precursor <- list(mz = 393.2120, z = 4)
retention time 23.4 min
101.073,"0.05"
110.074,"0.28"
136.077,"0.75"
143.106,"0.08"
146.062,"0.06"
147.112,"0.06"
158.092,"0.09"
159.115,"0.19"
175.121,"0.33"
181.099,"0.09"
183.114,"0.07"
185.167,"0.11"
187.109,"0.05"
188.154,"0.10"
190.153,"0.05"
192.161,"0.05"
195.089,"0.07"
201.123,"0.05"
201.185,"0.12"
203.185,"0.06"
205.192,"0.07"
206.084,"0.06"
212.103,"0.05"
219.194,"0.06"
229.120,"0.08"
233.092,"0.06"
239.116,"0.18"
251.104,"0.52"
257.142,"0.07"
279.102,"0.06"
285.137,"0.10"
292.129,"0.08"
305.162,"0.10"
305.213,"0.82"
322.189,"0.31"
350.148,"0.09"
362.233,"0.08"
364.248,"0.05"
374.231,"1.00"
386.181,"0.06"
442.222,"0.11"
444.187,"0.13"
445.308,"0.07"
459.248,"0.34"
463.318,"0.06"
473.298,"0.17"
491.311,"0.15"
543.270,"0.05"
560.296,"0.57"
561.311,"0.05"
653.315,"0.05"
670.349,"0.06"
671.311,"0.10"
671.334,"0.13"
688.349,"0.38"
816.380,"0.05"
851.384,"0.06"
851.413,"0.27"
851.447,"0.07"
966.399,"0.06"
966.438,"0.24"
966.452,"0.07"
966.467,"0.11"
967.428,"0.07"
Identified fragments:
- y1, 175.121
- y2, 322.189
- y3, 459.248
- y4, 560.296
- y5, 688.349
- y6, 851.413
- y7, 966.438
- b2, 491.311
- y1-NH3, 158.092
- y2-NH3, 305.162
- y3-NH3, 442.222
- y4-NH3, 543.270
- y5-H2O, 670.349
- y5-NH3, 671.334
- b2-H2O, 473.298
- a1, 364.248
- a2, 463.318
- internal ID-CO, 201.123
- internal ID, 229.120
- internal TH, 239.116
- internal HF-CO, 257.142
- internal HF, 285.137
- internal YQ, 292.129
- internal THF, 386.181
- imm H, 110.074
- imm Y, 136.077
- cleaved tag, 305.213
Top candidate: (itraq8)-SVIDYQTHFR [very strong]
Modifications: an iTRAQ 8-plex tag on the N-terminus | Molecular formula: C64[13C]7H108N19[15N]O20 | Monoisotopic mass: 1568.8254 Da | Error: -4.1 ppm | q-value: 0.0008 | From protein: GOLD domain-containing protein (TMED7, A0ABI7Y1Z9) | Residues: 160-169 | Neutral mass: 1568.819 Da

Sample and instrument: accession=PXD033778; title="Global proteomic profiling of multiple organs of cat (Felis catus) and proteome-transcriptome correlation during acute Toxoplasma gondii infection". The specimen is from Felis catus. Recorded for this sample: time: 7 days post-infection. Protease for the digest: trypsin. Analysis was carried out on TripleTOF 5600.